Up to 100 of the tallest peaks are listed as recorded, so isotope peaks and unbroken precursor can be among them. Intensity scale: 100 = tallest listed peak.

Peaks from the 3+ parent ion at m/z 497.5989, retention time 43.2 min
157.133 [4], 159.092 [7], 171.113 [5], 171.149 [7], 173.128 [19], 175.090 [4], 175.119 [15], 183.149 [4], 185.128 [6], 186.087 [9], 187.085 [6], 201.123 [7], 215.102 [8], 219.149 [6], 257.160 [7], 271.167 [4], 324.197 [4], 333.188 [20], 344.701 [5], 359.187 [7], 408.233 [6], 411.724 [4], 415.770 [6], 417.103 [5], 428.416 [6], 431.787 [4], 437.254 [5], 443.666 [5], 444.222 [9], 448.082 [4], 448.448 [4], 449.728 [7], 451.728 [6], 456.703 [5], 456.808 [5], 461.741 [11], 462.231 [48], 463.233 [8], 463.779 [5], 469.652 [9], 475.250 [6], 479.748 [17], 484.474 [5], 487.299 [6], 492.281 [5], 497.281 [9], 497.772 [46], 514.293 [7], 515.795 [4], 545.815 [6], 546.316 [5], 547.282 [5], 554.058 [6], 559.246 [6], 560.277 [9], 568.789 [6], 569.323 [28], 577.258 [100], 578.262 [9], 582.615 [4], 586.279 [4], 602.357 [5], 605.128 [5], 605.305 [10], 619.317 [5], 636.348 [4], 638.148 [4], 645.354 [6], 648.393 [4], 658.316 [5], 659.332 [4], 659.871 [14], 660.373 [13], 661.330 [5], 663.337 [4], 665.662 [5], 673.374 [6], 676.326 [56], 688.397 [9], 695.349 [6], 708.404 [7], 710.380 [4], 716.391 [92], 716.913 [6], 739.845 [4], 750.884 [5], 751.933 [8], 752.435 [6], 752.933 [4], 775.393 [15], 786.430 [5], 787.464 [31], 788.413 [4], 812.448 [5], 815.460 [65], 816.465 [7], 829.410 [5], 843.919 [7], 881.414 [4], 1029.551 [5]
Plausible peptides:
* AMRPLFVVDEGTR [0.99]
Formula: C65H107N19O19S
Error: +2.5 ppm
Backbone bonds with an ion: 9 of 12
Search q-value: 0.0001
From protein: DNA-directed RNA polymerase subunit beta (TGME49_258210, A0A125YPG6)
Organism: Toxoplasma gondii
Observed mass: 1489.775 Da
Residues the ladder does not order: M2-R3, P4-L5, G11-T12
Peak labels:
| m/z | ion |
|---|---|
| 175.090 | a2 |
| 175.119 | y1 |
| 215.102 | internal-VD |
| 333.188 | y3 |
| 359.187 | b3 |
| 408.233 | b7²⁺ |
| 444.222 | y4-H2O |
| 462.231 | y4 |
| 463.233 | y4 13C |
| 559.246 | y5-H2O |
| 569.323 | b5 |
| 577.258 | y5 |
| 578.262 | y5 13C |
| 658.316 | y6-H2O |
| 676.326 | y6 |
| 688.397 | a6 |
| 710.380 | y12²⁺ |
| 716.391 | b6 |
| 775.393 | y7 |
| 787.464 | a7 |
| 815.460 | b7 |
| 816.465 | b7 13C |
| 1029.551 | b9 |

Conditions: organism=Toxoplasma gondii ME49. Conditions of this sample: extract: streptavidin enrichment of biotinylated proteins, in-gel tryptic digest. Digestion enzyme: trypsin.